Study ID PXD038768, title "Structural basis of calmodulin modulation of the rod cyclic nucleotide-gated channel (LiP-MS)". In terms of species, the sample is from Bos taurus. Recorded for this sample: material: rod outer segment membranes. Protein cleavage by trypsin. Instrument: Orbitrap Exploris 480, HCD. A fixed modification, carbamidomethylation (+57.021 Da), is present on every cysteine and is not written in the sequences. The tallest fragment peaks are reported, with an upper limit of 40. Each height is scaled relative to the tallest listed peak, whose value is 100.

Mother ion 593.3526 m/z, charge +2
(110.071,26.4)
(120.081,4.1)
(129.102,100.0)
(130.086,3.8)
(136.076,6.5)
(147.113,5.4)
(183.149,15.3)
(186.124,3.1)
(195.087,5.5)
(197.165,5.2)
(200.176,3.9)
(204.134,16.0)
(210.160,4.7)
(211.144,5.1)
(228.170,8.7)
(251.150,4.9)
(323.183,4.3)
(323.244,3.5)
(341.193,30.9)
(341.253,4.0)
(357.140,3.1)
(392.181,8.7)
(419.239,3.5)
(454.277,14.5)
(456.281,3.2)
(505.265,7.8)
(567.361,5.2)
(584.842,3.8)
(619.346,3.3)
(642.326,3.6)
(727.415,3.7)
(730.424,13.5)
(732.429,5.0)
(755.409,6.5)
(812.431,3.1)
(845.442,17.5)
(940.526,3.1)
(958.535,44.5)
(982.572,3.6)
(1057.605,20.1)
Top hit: KVIDYILHGK
P(correct): 0.99
Modified residues: none; Explained intensity: 85%; Backbone bonds with an ion: 9 of 9; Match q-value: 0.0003; Specificity: one end was not made by the enzyme; Order not shown by the fragments: none
Annotation:
ion	m/z
y(1)	147.113
y(2)	204.134
y(3)	341.193
y(4)	454.277
y(5)	567.361
y(6)	730.424
y(8)	958.535
y(9)	1057.605
b(2)	228.170
b(3)	341.253
b(4)	456.281
b(5)	619.346
b(6)	732.429
b(8)	982.572
y(1)-H2O	129.102
y(1)-NH3	130.086
y(2)-H2O	186.124
y(3)-H2O	323.183
y(8)-H2O	940.526
b(2)-H2O	210.160
b(2)-NH3	211.144
b(3)-H2O	323.244
a(2)	200.176
parent-NH3²⁺	584.842
internal-HG	195.087
internal-LH	251.150
internal-IDY	392.181
internal-IDYI	505.265
immonium H	110.071
immonium Y	136.076